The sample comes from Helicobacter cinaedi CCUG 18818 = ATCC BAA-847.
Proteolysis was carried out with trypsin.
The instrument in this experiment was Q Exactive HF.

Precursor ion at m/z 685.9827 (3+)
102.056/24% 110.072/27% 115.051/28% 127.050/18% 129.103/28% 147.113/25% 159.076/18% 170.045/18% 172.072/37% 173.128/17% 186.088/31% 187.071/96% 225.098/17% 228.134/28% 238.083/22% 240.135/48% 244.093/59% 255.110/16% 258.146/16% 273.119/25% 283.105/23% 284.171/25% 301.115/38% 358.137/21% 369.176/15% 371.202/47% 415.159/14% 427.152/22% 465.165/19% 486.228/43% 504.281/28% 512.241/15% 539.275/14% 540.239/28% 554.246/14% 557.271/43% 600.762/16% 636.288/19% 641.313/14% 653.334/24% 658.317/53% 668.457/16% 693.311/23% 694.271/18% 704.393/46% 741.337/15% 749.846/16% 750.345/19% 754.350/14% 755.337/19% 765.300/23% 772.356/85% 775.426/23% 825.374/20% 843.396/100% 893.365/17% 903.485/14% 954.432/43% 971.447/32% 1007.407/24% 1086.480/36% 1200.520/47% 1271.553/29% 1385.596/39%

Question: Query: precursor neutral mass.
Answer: 2054.926 Da, the result of (m/z minus 1.00728) times 3.

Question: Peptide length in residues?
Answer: Residue count: 21.

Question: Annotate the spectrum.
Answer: {"y1+ +K": 147.11, "y2+ +H": 284.17, "y3+ +S": 371.20, "y4+ +D": 486.23, "y5+ +A": 557.27, "y6+ +T": 658.32, "y7+ +N": 772.36, "y8+ +A": 843.40, "y9+ +Q": 971.45, "y10+ +D": 1086.48, "y11+ +N": 1200.52, "y11++": 600.76, "y12+ +A": 1271.55, "y12++": 636.29, "y13+ +N": 1385.60, "y13++": 693.31, "y14++ +L": 749.85, "b2+ +GG": 115.05, "b3+ +G": 172.07, "b4+ +E": 301.12, "b5+ +G": 358.14, "y1-H2O+": 129.10, "y7-H2O+": 754.35, "y7-NH3+": 755.34, "y8-H2O+": 825.37, "y9-NH3+": 954.43, "y14-NH3++": 741.34, "b4-H2O+": 283.11, "b6-H2O+": 427.15, "b7-H2O+": 540.24, "b8-H2O+": 653.33, "a4+": 273.12, "int GE-CO": 159.08, "int NA": 186.09, "int GE": 187.07, "int SH": 225.10, "int LN": 228.13, "int GSL-H2O": 240.14, "int DQ": 244.09, "int GSL": 258.15, "int NAND": 415.16, "Imm-E": 102.06, "Imm-H": 110.07, "y14++ M+1": 750.35}

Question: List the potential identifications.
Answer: GGGEGSLLNANDQANTADSHK
ID confidence: 0.99